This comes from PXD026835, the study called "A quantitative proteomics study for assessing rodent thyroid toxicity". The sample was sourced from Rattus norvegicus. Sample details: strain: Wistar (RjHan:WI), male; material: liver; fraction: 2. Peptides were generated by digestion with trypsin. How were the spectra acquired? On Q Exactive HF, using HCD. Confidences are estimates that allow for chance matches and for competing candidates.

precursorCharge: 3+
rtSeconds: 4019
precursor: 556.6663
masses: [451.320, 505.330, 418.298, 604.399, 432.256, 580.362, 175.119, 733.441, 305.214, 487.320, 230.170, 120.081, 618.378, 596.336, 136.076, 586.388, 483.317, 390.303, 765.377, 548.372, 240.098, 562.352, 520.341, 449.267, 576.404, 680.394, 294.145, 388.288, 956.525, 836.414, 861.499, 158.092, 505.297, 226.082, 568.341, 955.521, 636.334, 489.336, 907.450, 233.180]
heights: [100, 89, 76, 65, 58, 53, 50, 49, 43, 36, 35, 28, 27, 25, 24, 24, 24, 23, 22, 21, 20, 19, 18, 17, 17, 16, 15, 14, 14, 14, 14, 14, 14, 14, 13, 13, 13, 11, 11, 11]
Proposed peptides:
1. (tmtpro)-LSVEQNLEK(tmtpro)	99%
Chemical formula: C61[13C]14H128N14[15N]4O23 | Precursor error: +1.2 ppm | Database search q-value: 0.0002 | Observed mass: 1666.977 Da
Ions assigned: 305.214 cleaved tag, 390.303 a1, 418.298 b1, 451.320 y1, 487.320 b2-H2O, 505.330 b2, 562.352 y2-H2O, 576.404 a3, 580.362 y2, 586.388 b3-H2O, 604.399 b3, 733.441 b4, 861.499 b5